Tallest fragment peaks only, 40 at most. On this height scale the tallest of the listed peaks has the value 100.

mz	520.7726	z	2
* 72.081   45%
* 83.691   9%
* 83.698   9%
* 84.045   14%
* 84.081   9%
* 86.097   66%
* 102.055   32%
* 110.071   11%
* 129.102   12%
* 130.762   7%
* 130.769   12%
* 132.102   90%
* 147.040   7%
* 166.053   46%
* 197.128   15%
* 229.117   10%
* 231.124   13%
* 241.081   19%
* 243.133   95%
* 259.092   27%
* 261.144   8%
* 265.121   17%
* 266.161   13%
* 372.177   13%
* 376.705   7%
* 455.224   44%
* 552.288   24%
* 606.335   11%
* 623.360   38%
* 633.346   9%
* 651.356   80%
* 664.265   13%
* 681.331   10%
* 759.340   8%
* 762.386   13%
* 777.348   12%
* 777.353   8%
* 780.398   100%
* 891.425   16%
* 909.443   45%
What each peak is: y1 = 132.102; y2 = 261.144; b2 = 266.161; b5 = 552.288; b6 = 651.356; b7 = 780.398; b8 = 909.443; b8++ = 455.224; y2-H2O = 243.133; y3-H2O = 372.177; b6-H2O = 633.346; b7-H2O = 762.386; b8-H2O = 891.425; a6 = 623.360; internal VE = 229.117; internal EE-H2O = 241.081; internal EE = 259.092; imm V = 72.081; imm E-H2O = 84.045; imm K-NH3 = 84.081; imm L/I = 86.097; imm E = 102.055; imm H = 110.071
Peptide: KHSQAVEEL
ID confidence: 99%
Precursor mass error: +0.8 ppm
Bonds covered: 5 of 8
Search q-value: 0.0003
Organism: Homo sapiens
Observed mass: 1039.531 Da
Residues whose order the peaks leave open: K1-H2, S3-A5

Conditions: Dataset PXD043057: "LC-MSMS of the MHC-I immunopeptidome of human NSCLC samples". The sample originates from Homo sapiens. Which protease was used? None; the peptides were measured undigested. The measurements were made on orbitrap.